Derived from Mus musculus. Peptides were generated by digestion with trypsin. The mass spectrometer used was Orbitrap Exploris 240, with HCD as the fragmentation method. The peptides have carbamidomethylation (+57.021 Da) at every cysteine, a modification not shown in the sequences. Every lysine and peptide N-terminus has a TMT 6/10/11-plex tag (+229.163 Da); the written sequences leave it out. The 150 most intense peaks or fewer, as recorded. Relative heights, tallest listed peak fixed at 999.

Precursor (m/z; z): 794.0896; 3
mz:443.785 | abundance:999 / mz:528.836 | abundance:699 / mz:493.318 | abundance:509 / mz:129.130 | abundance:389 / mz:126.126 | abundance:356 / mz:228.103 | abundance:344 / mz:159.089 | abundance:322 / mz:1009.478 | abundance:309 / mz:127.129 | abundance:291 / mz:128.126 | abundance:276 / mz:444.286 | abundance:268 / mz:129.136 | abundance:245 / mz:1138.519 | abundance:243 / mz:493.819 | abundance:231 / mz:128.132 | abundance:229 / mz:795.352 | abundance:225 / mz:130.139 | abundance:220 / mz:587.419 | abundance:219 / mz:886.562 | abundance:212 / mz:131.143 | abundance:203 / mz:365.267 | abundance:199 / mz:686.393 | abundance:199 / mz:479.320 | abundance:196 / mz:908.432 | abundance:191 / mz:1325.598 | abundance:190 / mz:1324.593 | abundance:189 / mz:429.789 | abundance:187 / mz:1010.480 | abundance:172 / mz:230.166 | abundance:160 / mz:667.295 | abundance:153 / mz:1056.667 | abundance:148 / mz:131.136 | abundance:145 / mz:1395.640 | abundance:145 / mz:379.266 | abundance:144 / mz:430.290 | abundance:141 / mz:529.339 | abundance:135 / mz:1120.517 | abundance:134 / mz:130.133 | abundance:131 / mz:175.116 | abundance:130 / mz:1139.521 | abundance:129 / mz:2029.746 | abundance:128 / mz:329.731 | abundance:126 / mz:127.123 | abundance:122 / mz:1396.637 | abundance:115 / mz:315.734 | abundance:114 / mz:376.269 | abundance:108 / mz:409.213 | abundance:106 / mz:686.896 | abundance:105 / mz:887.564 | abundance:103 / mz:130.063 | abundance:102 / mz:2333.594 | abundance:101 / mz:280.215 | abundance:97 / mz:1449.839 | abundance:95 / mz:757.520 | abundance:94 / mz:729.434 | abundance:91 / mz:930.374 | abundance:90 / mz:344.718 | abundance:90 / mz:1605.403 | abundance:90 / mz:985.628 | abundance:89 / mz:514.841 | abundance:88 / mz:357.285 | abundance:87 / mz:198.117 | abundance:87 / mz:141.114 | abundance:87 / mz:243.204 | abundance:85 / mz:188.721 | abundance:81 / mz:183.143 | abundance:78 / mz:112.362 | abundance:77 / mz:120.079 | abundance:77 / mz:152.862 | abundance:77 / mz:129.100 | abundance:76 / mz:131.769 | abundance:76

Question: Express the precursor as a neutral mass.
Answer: 2379.247 Da; that is (m/z − 1.00728) times 3.

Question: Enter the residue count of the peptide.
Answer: 16 amino acid residues.

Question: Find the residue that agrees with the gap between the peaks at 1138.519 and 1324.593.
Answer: The observed gap, 186.074, agrees with the residue mass of tryptophan (W), 186.079.

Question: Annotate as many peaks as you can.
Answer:
  175.116 y1
  409.213 y3
  667.295 y5
  908.432 y7
  1009.478 y8
  1138.519 y9
  1324.593 y10
  1395.640 y11
  587.419 b1
  329.731 b2^2+
  757.520 b3
  379.266 b3^2+
  886.562 b4
  443.785 b4^2+
  985.628 b5
  493.318 b5^2+
  1056.667 b6
  528.836 b6^2+
  686.393 b8^2+
  1120.517 y9-H2O
  120.079 F immonium
  159.089 W immonium
  230.166 intact tag
  126.126 reporter ion
  127.123 reporter ion
  127.129 reporter ion
  128.126 reporter ion
  128.132 reporter ion
  129.130 reporter ion
  129.136 reporter ion
  130.133 reporter ion
  130.139 reporter ion
  131.136 reporter ion
  131.143 reporter ion
  444.286 b4^2+ M+1
  493.819 b5^2+ M+1
  529.339 b6^2+ M+1
  686.896 b8^2+ M+1
  887.564 b4 M+1
  1010.480 y8 M+1
  1139.521 y9 M+1
  1325.598 y10 M+1
  1396.637 y11 M+1

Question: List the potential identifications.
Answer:
1. KAVEVAWETLQEEFSR | high

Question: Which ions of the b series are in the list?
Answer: b1, b2, b3, b4, b5, b6 and b8.

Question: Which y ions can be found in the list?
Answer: y1, y3, y5, y7, y8, y9, y10 and y11.

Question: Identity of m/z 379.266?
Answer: The peak at m/z 379.266 comes from b3^2+, that is, the first 3 residues (KAV), charge 2+.

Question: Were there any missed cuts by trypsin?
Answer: 1; cleavage was missed after K1.